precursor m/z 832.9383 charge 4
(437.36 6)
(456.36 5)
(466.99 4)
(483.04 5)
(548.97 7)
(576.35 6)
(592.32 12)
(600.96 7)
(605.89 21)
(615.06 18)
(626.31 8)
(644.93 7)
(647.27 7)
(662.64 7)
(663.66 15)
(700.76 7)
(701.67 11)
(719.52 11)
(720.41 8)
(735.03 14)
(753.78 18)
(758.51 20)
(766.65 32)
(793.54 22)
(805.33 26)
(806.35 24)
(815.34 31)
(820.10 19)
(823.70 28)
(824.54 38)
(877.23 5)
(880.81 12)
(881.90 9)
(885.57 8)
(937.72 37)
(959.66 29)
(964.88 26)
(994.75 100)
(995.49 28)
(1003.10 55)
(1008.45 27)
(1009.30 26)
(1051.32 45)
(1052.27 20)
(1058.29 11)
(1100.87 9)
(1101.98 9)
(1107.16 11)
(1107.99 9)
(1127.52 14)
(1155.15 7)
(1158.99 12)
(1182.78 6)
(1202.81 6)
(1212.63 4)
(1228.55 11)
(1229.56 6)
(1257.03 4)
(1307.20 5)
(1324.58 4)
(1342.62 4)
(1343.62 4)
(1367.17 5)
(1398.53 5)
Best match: SIVHPSYNS[Formyl]NTLNNDIMLIKLKSAASLNSR
Est. probability: 0.35
Alternative assignments: SIVHPS[Formyl]YNSNTLNNDIMLIKLKSAASLNSR (confidence 0.35); S[Formyl]IVHPSYNSNTLNNDIMLIKLKSAASLNSR (confidence 0.05); SIVHPSYNSNT[Formyl]LNNDIMLIKLKSAASLNSR (confidence 0.05)
Assigned peaks (first sequence):
| m/z | ion |
|---|---|
| 994.75 | y18++ |
| 1051.32 | y19++ |
| 937.72 | y17++ |
| 766.65 | y14++ |
| 995.49 | b9-H2O |
| 964.88 | b17++ or y26+++ |
| 805.33 | y8 |
| 615.06 | b11++ |
| 663.66 | y18+++ |
| 735.03 | y20+++ |
| 1127.52 | b10 |
| 1158.99 | y21++ |
| 880.81 | y16++ |
| 1228.55 | b11 |
| 1101.98 | y20++ |
| 647.27 | y6 |
| 437.36 | b4 |
| 1229.56 | b11 M+1 |
| 576.35 | y5 |
| 1398.53 | y25++ |
| 1324.58 | b12-NH3 |

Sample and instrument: Organism of origin: Arabidopsis thaliana. Cleaved with trypsin. Data were collected on LTQ Orbitrap Velos. Fragments were measured at unit resolution, so match them within 0.5 m/z.